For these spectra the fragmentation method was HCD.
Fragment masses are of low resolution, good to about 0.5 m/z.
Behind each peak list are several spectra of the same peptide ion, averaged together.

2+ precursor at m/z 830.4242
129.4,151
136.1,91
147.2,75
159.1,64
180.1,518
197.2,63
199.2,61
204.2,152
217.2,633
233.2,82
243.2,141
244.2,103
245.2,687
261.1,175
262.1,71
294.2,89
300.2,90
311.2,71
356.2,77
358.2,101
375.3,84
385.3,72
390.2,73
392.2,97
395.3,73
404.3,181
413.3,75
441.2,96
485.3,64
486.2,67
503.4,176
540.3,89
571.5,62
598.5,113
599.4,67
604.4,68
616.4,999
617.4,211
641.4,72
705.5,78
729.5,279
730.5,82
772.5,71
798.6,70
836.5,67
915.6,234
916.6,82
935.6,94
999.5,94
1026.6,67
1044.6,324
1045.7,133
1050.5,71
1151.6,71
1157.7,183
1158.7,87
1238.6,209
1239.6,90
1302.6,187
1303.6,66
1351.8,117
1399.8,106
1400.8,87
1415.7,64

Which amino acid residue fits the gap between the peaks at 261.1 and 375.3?
The observed gap, 114.2, agrees with the residue mass of asparagine (N), 114.0.

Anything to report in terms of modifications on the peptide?
Yes, the peptide bears oxidation on M2.

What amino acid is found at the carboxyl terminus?
K, lysine.

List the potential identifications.
* LM(ox)NQIEWLPDSIGK [99%]

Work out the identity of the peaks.
y1 = 147.2 | Imm-W = 159.1 | y2 = 204.2 | a2 = 233.2 | b2-18 = 243.2 | b2 = 261.1 | y7-18^2+ = 356.2 | b3-17 = 358.2 | b3 = 375.3 | y4 = 404.3 | b4-18 = 485.3 | b4-17 = 486.2 | b4 = 503.4 | b5-18 or y6-18 = 598.5 | y6 or b5 = 616.4 | y7 = 729.5 | y7 isotope = 730.5 | y8 = 915.6 | y8 isotope = 916.6 | y9 = 1044.6 | y9 isotope = 1045.7 | y10 = 1157.7 | y10 isotope = 1158.7 | b10-18 = 1238.6 | b10-18 isotope = 1239.6 | y12 = 1399.8 | y12 isotope = 1400.8

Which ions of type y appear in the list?
y1, y2, y4, y7, y8, y9, y10 and y12.

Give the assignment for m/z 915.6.
m/z 915.6 is y8: the last 8 residues (WLPDSIGK), charge 1+.

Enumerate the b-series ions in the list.
b2, b3 and b4.